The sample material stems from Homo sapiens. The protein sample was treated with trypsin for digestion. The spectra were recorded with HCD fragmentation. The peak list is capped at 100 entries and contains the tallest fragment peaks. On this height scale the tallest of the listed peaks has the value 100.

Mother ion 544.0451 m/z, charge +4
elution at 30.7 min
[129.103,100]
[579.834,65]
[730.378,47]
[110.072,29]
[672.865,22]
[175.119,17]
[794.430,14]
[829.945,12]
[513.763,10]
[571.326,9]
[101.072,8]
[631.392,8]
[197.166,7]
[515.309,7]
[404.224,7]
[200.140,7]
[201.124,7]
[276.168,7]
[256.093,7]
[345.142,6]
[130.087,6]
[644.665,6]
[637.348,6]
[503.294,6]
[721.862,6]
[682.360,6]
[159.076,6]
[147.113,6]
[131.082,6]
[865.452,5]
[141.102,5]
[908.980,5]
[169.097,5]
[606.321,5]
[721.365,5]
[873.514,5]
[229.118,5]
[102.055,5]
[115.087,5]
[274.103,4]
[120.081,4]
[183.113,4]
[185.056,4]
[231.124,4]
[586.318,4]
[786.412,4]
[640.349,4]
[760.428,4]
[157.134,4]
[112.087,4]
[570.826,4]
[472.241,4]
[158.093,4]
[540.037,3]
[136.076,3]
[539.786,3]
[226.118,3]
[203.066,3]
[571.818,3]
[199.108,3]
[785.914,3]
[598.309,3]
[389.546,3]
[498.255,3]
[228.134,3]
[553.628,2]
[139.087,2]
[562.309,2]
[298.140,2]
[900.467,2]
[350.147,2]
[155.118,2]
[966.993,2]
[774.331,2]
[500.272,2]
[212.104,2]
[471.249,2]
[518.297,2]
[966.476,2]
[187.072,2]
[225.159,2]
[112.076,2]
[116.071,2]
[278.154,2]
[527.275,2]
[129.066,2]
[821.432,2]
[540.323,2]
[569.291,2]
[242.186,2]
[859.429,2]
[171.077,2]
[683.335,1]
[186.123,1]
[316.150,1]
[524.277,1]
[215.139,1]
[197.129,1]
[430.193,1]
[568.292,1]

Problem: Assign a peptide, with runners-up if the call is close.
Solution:
#1 KLDSAAKDADERIEKVQTR (99%)

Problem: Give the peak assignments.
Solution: 101.072 = Imm-Q, 102.055 = Imm-E, 112.087 = Imm-R-NH3, 131.082 = int(SA-CO), 158.093 = y1-NH3, 159.076 = int(SA), 175.119 = y1, 185.056 = int(DS-H2O), 187.072 = int(DA), 200.140 = int(AK), 201.124 = int(LD-CO), 203.066 = int(DS), 225.159 = b2-NH3, 228.134 = int(VQ), 229.118 = int(LD), 242.186 = b2, 256.093 = int(DSA-H2O), 274.103 = int(DSA), 276.168 = y2, 298.140 = int(LDS-H2O), 316.150 = int(LDS), 345.142 = int(DSAA), 404.224 = y3, 430.193 = int(KDAD), 498.255 = b5-NH3, 503.294 = y4, 515.309 = y8^2, 539.786 = p-NH3^4, 540.037 = p-NH3^4 13C, 553.628 = y14^3, 569.291 = b6-NH3, 570.826 = y9-H2O^2, 571.326 = y9-NH3^2, 579.834 = y9^2, 586.318 = b6, 606.321 = y16^3, 631.392 = y5, 637.348 = y10^2, 644.665 = y17^3, 672.865 = y11^2, 682.360 = y18^3, 721.365 = y12-H2O^2, 721.862 = y12-NH3^2, 730.378 = y12^2, 760.428 = y6, 785.914 = y13-NH3^2, 786.412 = y13-NH3^2 13C, 794.430 = y13^2, 821.432 = y14-NH3^2, 829.945 = y14^2, 865.452 = y15^2, 873.514 = y7, 900.467 = b9, 908.980 = y16^2

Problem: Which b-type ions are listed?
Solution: b2, b6 and b9.

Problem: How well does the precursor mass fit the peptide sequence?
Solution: Against the calculated m/z of 544.0447, the error is +0.7 ppm.